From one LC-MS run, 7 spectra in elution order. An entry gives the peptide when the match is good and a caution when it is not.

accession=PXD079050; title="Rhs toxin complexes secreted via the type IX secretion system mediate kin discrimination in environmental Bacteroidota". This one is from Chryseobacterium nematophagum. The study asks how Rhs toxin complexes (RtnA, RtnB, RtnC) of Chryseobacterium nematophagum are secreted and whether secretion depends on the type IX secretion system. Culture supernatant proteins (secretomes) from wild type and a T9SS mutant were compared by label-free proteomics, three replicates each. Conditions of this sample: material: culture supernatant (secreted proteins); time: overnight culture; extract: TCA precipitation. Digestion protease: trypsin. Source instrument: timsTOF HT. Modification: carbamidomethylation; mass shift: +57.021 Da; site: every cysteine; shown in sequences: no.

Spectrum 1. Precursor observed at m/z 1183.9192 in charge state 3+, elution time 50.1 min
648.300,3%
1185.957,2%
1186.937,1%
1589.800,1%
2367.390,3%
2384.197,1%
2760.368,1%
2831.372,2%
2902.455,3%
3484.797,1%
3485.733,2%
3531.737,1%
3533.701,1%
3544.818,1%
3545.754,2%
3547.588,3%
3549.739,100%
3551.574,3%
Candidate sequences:
1) SVSM(+15.99)QVAAM(+15.99)NPIALDETAVSQETIDKELEIER, probability 0.60
2) something unlisted, probability 0.40
Labelled peaks: 1589.800 (y13); 2760.368 (y24); 2831.372 (y25 +A); 2902.455 (y26 +A); 648.300 (b6); 2384.197 (y21-H2O); 3549.739 (precursor)

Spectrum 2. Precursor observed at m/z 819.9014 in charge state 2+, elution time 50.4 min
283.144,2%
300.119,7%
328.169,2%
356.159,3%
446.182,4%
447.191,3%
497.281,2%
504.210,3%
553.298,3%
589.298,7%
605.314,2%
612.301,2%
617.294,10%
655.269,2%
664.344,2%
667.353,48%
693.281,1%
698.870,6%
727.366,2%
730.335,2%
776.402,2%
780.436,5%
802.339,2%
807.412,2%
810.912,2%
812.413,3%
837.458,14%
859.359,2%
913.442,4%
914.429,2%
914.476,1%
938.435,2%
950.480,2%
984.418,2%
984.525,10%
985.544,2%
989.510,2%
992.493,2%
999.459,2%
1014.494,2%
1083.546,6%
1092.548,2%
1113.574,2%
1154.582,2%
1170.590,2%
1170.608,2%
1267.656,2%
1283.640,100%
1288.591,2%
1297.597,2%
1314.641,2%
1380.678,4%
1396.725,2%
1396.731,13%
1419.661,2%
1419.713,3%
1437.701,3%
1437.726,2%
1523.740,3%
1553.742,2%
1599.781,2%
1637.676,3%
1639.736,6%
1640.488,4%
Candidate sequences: no peptide assigned

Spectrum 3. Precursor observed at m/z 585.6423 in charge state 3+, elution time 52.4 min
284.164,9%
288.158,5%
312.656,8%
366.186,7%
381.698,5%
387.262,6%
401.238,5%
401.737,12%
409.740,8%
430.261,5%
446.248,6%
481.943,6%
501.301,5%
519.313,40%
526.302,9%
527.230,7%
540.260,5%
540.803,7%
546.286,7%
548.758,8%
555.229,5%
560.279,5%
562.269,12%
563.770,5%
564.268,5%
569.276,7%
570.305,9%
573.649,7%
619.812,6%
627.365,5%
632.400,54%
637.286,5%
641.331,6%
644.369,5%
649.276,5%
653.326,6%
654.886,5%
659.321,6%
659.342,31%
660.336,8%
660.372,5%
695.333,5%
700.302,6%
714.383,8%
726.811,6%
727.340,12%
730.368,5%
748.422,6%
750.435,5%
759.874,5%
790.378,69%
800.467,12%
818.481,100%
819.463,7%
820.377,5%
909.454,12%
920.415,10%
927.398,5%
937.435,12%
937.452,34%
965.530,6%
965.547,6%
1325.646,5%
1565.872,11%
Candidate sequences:
1) TSLKDNMFWLTSIAK, probability 0.90
Labelled peaks: 519.313 (y5); 632.400 (y6 +L); 818.481 (y7 +W); 409.740 (y7(2+)); 965.547 (y8 +F); 1325.646 (y11 +DNM); 430.261 (b4); 659.342 (b6 +DN); 790.378 (b7 +M); 937.452 (b8 +F); 562.269 (b9(2+) +W); 401.238 (y4-NH3); 501.301 (y5-H2O); 800.467 (y7-H2O); 284.164 (b3-H2O); 641.331 (b6-H2O); 920.415 (b8-NH3); 660.336 (b11-H2O(2+)); 909.454 (a8)

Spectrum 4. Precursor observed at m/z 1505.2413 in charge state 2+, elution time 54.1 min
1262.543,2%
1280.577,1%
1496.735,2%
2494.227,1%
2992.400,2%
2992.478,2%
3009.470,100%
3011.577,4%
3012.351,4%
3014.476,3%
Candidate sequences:
1) GFNIGDTNTCVTPVMM(+15.99)QGTPVEATLLVK, probability 0.30
2) GFNIGDTNTCVTPVM(+15.99)MQGTPVEATLLVK, probability 0.30
3) something unlisted, probability 0.40
Labelled peaks for the first candidate: 1280.577 (b12); 1262.543 (b12-H2O); 1496.735 (precursor-NH3(2+)); 3009.470 (precursor)

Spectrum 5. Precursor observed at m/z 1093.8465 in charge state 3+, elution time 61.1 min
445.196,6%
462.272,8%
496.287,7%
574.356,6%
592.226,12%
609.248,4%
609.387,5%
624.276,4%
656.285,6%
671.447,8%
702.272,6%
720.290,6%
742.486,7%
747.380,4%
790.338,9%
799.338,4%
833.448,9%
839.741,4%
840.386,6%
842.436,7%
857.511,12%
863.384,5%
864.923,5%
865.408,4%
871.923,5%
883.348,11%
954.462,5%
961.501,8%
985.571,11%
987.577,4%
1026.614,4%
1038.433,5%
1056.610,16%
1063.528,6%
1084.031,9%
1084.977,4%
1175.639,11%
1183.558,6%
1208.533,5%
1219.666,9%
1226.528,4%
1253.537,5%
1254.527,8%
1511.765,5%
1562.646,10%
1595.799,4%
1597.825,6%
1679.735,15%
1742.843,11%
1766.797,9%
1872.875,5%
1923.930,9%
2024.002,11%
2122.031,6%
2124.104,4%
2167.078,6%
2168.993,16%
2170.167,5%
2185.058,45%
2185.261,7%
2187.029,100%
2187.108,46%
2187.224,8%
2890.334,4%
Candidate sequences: unassigned
Part of the spectrum fits: SDLEM(+15.99)QYETLQEELMALK, charge 2, m/z 1094.01; its peaks: 445.196 (b4); 462.272 (y4); 592.226 (b5); 720.290 (b6); 833.448 (y7); 883.348 (b7); 961.501 (y8); 1175.639 (y10); 1226.528 (b10); 1595.799 (y13); 1742.843 (y14)

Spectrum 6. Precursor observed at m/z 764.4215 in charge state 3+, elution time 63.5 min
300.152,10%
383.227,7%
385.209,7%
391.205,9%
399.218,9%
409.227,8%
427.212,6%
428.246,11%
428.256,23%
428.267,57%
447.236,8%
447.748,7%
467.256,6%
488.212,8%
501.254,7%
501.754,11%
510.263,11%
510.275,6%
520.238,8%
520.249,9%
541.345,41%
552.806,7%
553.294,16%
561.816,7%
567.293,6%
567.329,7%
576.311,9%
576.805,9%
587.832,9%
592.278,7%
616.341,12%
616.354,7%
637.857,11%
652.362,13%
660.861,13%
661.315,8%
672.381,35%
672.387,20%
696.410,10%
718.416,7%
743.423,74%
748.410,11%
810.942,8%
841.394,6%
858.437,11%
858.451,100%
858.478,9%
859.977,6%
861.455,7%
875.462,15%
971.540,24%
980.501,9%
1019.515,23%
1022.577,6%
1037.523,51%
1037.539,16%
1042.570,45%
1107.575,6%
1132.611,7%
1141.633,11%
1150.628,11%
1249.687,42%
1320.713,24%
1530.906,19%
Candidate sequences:
1) QPVTEPLQSGIVAIDAMIPVGR, probability 0.90
Labelled peaks: 428.267 (y4); 541.345 (y5 +I); 672.387 (y6 +M); 743.423 (y7 +A); 858.451 (y8 +D); 971.540 (y9 +I); 1042.570 (y10 +A); 1141.633 (y11 +V); 980.501 (b9); 1037.523 (b10 +G); 1150.628 (b11 +I); 1249.687 (b12 +V); 1320.713 (b13 +A); 859.977 (y17-H2O(2+)); 875.462 (b8-H2O); 1019.515 (b10-H2O); 1132.611 (b11-H2O)

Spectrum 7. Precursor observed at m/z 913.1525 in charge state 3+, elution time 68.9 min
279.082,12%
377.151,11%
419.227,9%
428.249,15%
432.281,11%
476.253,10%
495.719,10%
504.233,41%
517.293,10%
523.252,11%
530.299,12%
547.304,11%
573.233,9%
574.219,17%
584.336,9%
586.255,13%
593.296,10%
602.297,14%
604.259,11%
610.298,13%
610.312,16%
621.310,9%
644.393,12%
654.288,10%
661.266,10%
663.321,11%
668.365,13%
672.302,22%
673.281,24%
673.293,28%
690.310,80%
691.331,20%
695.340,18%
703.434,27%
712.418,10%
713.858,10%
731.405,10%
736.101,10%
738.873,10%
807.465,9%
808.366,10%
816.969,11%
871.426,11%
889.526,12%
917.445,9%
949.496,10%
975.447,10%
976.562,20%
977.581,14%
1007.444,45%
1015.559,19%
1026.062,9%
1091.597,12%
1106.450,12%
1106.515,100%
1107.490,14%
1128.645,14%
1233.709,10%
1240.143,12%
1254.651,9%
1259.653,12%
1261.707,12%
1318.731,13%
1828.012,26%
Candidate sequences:
1) QLM(+15.99)SDVPYGVLLSGGLDSSVISAITAK, probability 0.90
Labelled peaks: 432.281 (y4); 703.434 (y7 +ISA); 889.526 (y9 +SV); 976.562 (y10 +S); 1091.597 (y11 +D); 1261.707 (y13 +GL); 1318.731 (y14 +G); 690.310 (b6); 1007.444 (b9 +PYG); 1106.515 (b10 +V); 807.465 (y17-H2O(2+)); 1015.559 (y21-H2O(2+)); 1240.143 (y25-NH3(2+)); 573.233 (b5-H2O); 574.219 (b5-NH3); 672.302 (b6-H2O); 673.281 (b6-NH3); 530.299 (PYGVL internal)